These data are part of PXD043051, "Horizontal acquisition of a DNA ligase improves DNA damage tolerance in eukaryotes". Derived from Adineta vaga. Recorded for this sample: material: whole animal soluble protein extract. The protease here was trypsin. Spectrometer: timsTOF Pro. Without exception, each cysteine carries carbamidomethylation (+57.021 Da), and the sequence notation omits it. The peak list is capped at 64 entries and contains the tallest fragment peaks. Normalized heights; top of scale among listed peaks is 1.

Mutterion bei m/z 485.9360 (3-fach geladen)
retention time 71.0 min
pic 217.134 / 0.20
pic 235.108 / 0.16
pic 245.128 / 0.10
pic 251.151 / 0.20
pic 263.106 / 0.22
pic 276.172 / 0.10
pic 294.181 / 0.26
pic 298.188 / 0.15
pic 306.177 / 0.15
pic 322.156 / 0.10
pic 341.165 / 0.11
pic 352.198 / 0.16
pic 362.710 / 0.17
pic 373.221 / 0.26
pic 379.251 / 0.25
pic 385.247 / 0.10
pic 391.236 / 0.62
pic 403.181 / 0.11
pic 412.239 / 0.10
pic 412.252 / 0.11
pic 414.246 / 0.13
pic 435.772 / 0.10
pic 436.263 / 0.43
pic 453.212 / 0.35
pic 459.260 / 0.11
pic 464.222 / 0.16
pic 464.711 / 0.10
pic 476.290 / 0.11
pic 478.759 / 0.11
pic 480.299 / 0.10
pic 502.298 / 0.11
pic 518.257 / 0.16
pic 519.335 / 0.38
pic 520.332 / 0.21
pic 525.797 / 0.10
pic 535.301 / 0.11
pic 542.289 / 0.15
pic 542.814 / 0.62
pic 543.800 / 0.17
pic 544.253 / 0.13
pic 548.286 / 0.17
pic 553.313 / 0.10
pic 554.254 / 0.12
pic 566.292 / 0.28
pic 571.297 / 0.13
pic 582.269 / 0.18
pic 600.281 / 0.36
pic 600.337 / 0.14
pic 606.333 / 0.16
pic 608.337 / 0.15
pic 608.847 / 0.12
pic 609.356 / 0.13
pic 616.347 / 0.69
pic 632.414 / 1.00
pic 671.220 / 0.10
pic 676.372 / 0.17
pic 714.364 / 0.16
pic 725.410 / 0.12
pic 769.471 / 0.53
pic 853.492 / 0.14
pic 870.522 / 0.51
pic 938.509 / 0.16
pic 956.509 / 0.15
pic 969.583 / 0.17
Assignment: (-17.03)-QIFDVTHIKPFK
Estimated confidence: 99%
Mods: cyclisation to pyroglutamate on the N-terminus
Elemental formula: C71H106N16O17
Calculated mass: 1454.7922 Da
Share of listed intensity explained: 46%
Bonds covered: 9 of 11
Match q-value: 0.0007
Assigned peaks:
pic 217.134 / 0.20 (?)
pic 235.108 / 0.16 (?)
pic 245.128 / 0.10 (?)
pic 251.151 / 0.20 (?)
pic 263.106 / 0.22 (?)
pic 276.172 / 0.10 (y2-H2O)
pic 294.181 / 0.26 (y2)
pic 298.188 / 0.15 (?)
pic 306.177 / 0.15 (?)
pic 322.156 / 0.10 (?)
pic 341.165 / 0.11 (?)
pic 352.198 / 0.16 (internal-THI)
pic 362.710 / 0.17 (?)
pic 373.221 / 0.26 (y3-H2O)
pic 379.251 / 0.25 (?)
pic 385.247 / 0.10 (y6^2+)
pic 391.236 / 0.62 (y3)
pic 403.181 / 0.11 (?)
pic 412.239 / 0.10 (?)
pic 412.252 / 0.11 (?)
pic 414.246 / 0.13 (?)
pic 435.772 / 0.10 (y7^2+)
pic 436.263 / 0.43 (?)
pic 453.212 / 0.35 (internal-DVTH)
pic 459.260 / 0.11 (?)
pic 464.222 / 0.16 (?)
pic 464.711 / 0.10 (?)
pic 476.290 / 0.11 (y8-H2O^2+)
pic 478.759 / 0.11 (?)
pic 480.299 / 0.10 (?)
pic 502.298 / 0.11 (y4-NH3)
pic 518.257 / 0.16 (?)
pic 519.335 / 0.38 (y4)
pic 520.332 / 0.21 (?)
pic 525.797 / 0.10 (?)
pic 535.301 / 0.11 (?)
pic 542.289 / 0.15 (?)
pic 542.814 / 0.62 (y9^2+)
pic 543.800 / 0.17 (?)
pic 544.253 / 0.13 (?)
pic 548.286 / 0.17 (?)
pic 553.313 / 0.10 (?)
pic 554.254 / 0.12 (?)
pic 566.292 / 0.28 (?)
pic 571.297 / 0.13 (?)
pic 582.269 / 0.18 (?)
pic 600.281 / 0.36 (?)
pic 600.337 / 0.14 (?)
pic 606.333 / 0.16 (?)
pic 608.337 / 0.15 (?)
pic 608.847 / 0.12 (?)
pic 609.356 / 0.13 (?)
pic 616.347 / 0.69 (y10^2+)
pic 632.414 / 1.00 (y5)
pic 671.220 / 0.10 (?)
pic 676.372 / 0.17 (?)
pic 714.364 / 0.16 (?)
pic 725.410 / 0.12 (?)
pic 769.471 / 0.53 (y6)
pic 853.492 / 0.14 (y7-NH3)
pic 870.522 / 0.51 (y7)
pic 938.509 / 0.16 (?)
pic 956.509 / 0.15 (?)
pic 969.583 / 0.17 (y8)